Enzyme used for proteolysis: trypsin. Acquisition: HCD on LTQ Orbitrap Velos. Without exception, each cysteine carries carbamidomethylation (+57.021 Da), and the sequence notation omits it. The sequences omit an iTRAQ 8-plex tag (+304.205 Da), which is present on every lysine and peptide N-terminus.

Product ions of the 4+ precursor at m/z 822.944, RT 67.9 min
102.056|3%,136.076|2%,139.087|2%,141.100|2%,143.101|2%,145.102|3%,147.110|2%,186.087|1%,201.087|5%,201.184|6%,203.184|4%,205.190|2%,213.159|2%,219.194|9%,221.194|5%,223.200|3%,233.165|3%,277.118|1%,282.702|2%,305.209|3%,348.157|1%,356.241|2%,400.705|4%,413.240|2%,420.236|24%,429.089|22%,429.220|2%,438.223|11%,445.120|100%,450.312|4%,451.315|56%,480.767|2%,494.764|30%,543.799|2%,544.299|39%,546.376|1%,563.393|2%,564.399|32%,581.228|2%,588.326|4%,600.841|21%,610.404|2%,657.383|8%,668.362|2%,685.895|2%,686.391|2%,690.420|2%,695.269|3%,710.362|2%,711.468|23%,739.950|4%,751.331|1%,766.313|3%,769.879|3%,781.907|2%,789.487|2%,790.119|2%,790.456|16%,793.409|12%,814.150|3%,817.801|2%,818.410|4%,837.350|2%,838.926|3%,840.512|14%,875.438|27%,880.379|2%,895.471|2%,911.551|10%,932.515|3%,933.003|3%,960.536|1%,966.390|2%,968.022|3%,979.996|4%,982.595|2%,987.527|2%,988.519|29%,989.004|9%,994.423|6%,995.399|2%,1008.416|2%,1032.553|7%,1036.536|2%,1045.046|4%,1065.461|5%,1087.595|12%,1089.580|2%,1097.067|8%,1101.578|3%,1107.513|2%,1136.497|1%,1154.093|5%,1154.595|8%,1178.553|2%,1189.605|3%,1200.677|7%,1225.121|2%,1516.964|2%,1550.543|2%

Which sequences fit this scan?
DPATEGIVLIGEIGGHAEENAAEFLK (99%)

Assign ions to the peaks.
102.056: E immonium
186.087: internal NA
201.087: internal AE
213.159: internal IV
277.118: internal EF
282.702: y_2++
305.209: tag ion
348.157: internal AEF
356.241: y_3++
413.240: internal LIGE
420.236: b_1
451.315: y_1
564.399: y_2
588.326: b_3
711.468: y_3
781.907: y_11++
818.410: b_5
838.926: y_13++
840.512: y_4
875.438: b_6
895.471: y_14++
911.551: y_5
932.515: b_16++
933.003: b_16++ isotope
960.536: a_7
968.022: b_17++
979.996: y_16-NH3++
982.595: y_6
988.519: b_7
1032.553: b_18++
1036.536: y_17-NH3++
1045.046: y_17++
1087.595: b_8
1097.067: b_19++
1101.578: y_18++
1154.093: b_20++
1154.595: b_20++ isotope
1189.605: b_21++
1200.677: b_9
1225.121: b_22++

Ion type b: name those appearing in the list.
b1, b3, b5, b6, b7, b8, b9, b16, b17, b18, b19, b20, b21 and b22.

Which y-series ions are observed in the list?
y1, y2, y3, y4, y5, y6, y11, y13, y14, y17 and y18.

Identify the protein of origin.
Succinate--CoA ligase [ADP/GDP-forming] subunit alpha, mitochondrial (Suclg1, P13086, Rattus norvegicus), residues 246 to 271.

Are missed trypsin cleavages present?
None.